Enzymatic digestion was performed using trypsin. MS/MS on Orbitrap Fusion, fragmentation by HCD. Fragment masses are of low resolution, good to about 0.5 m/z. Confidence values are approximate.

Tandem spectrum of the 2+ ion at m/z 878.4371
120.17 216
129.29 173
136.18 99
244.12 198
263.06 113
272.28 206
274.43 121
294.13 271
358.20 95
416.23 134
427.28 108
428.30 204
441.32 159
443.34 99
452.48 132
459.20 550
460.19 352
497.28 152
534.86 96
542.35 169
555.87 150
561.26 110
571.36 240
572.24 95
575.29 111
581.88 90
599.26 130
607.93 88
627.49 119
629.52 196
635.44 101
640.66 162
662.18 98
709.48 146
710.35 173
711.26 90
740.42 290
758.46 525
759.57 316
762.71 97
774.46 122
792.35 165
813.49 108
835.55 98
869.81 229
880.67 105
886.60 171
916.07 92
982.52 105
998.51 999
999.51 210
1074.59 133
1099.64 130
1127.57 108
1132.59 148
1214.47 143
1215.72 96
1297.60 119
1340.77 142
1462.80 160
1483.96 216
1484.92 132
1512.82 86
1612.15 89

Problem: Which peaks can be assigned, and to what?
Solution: 294.13 [y2], 441.32 [y3], 542.35 [y4], 1340.77 [y12], 1512.82 [y14], 244.12 [b2], 416.23 [b4], 886.60 [b9], 1214.47 [b12], 1462.80 [b14], 129.29 [y1-H2O], 982.52 [y8-NH3], 740.42 [b8-NH3], 1297.60 [b13-H2O], 629.52 [y5 or b7], 1127.57 [y9 or b11], 869.81 [prec-H2O 2+], 120.17 [imm. F]

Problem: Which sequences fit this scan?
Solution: SRGDGGVQEQLSTFFK (0.99)

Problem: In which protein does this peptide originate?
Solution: Inositol-3-phosphate synthase (BK022_13930, A0A1S1P4I2), residues 353 to 368.

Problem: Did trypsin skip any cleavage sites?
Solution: Cleavage was missed after R2, for a total of 1.